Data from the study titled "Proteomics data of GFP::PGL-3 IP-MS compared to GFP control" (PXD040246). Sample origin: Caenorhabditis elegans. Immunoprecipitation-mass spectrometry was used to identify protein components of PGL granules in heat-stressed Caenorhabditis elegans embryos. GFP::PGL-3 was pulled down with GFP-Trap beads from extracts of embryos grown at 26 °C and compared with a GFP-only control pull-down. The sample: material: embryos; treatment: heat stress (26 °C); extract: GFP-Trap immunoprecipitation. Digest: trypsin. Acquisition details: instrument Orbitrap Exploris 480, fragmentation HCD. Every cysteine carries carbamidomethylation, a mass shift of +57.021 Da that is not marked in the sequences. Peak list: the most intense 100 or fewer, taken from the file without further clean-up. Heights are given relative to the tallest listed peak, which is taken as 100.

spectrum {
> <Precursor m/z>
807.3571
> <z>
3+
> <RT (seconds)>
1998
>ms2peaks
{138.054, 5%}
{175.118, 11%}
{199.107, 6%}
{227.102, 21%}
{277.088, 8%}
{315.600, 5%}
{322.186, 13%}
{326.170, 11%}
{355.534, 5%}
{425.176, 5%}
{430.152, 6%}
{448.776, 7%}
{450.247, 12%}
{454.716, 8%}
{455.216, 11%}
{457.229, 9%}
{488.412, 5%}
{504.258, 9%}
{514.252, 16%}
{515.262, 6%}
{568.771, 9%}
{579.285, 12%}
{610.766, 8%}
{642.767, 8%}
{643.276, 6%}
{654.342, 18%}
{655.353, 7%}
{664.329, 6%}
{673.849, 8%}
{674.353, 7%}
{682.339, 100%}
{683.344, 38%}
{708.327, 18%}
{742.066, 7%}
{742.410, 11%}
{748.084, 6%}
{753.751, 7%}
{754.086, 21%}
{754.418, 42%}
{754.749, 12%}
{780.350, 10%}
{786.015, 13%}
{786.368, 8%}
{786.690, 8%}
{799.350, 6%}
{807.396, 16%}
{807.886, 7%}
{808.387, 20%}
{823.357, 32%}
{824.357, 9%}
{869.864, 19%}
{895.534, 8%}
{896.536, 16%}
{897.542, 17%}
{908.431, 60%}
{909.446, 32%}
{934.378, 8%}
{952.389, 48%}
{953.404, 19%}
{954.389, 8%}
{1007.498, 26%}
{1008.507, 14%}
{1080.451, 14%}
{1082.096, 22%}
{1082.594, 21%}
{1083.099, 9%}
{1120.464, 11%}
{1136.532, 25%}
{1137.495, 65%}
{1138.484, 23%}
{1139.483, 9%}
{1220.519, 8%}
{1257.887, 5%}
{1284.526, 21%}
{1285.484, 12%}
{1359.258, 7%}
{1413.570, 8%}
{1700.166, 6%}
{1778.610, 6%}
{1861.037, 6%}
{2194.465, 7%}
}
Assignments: 682.34 = b6; 1137.50 = y9; 908.43 = b8; 952.39 = y7; 683.34 = b6 13C; 823.36 = y6; 1007.50 = b9; 1136.53 = b10; 1284.53 = y10; 227.10 = int PE; 869.86 = y14(2+); 654.34 = a6; 708.33 = y5; 514.25 = b4; 1080.45 = y8; 1008.51 = b9 13C; 786.02 = p-64(3+); 322.19 = y2; 579.29 = y4; 450.25 = y3; 1120.46 = y9-17; 175.12 = y1; 326.17 = int PEV; 824.36 = y6 13C; 457.23 = b3; 568.77 = b10(2+); 504.26 = b9(2+); 1220.52 = y10-64; 454.72 = b8(2+); 1413.57 = y11; 934.38 = y7-18; 642.77 = y10(2+); 664.33 = b6-18; 199.11 = int PE-28; 430.15 = int GQED; 799.35 = b14(2+)
Candidate: RNWGPAPEVEM(ox)GQEDEEQFR, confident, 99%
Modified residues: oxidation on M11 | Formula: C102H150N30O37S | Error: -0.2 ppm | Matched intensity: 59% | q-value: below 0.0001 | Protein match: Exportin-2 (xpo-2, Q965V4) | Location: 68-87 | Taxon: Caenorhabditis elegans | Measured neutral mass: 2419.049 Da